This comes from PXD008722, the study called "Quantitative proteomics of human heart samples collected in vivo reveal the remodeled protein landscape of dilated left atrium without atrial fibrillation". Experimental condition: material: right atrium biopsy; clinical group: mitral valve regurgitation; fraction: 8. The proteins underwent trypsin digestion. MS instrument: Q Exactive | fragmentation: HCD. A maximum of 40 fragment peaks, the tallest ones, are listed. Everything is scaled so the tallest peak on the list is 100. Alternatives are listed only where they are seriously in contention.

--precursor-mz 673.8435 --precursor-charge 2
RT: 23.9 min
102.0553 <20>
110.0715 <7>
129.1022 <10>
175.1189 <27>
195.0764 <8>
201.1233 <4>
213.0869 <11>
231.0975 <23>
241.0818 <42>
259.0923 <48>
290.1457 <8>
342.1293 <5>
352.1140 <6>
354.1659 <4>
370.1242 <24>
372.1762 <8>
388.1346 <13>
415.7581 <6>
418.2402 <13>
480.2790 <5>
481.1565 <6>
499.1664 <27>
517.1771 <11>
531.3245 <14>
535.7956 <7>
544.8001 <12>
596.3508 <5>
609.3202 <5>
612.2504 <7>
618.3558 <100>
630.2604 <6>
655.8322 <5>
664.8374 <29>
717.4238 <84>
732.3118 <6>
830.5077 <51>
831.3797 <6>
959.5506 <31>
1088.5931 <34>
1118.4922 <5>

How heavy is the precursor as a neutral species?
It comes to 1345.672 Da, via (m/z − 1.00728) × 2.

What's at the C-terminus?
Residue: arginine (R).

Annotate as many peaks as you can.
102.0553 -> a1; 175.1189 -> y1; 201.1233 -> internal SL; 231.0975 -> a2; 241.0818 -> b2-H2O; 259.0923 -> b2; 290.1457 -> y2; 354.1659 -> internal EEL-H2O; 370.1242 -> b3-H2O; 372.1762 -> internal EEL; 388.1346 -> b3; 415.7581 -> y7++; 418.2402 -> y3; 480.2790 -> y8++; 499.1664 -> b4-H2O; 517.1771 -> b4; 531.3245 -> y4; 535.7956 -> y9-H2O++; 544.8001 -> y9++; 609.3202 -> y10++; 612.2504 -> b5-H2O; 618.3558 -> y5; 630.2604 -> b5; 664.8374 -> parent-H2O++; 717.4238 -> y6; 830.5077 -> y7; 959.5506 -> y8; 1088.5931 -> y9

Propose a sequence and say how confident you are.
EEEELVSLKDR, probability 99%